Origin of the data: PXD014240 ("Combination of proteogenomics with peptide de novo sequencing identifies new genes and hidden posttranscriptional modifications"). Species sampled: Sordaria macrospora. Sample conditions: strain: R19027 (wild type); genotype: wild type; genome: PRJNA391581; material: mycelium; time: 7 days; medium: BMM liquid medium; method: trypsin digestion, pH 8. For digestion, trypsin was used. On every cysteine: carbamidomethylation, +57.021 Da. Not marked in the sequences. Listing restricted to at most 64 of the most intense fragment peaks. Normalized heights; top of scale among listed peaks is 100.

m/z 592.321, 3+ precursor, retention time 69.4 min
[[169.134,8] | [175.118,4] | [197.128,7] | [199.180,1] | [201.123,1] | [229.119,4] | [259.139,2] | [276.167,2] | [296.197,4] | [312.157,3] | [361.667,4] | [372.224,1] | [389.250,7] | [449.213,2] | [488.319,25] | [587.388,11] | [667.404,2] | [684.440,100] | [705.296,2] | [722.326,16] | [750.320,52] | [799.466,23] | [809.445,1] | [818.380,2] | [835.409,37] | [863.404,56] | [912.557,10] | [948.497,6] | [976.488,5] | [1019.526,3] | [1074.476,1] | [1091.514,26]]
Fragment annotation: 684.440 y6 | 863.404 b7 | 750.320 b6 | 835.409 a7 | 1091.514 b9 | 488.319 y4 | 799.466 y7 | 722.326 a6 | 587.388 y5 | 912.557 y8 | 169.134 internal PV-CO | 389.250 y3 | 197.128 internal PV | 948.497 a8 | 976.488 b8 | 296.197 internal PVV | 175.118 y1 | 229.119 internal LD | 312.157 internal DPV | 259.139 y2-NH3 | 276.167 y2 | 449.213 b3 | 201.123 internal LD-CO | 372.224 y3-NH3
Best match: RYEN(-nh3)GFILDPVVITR - favoured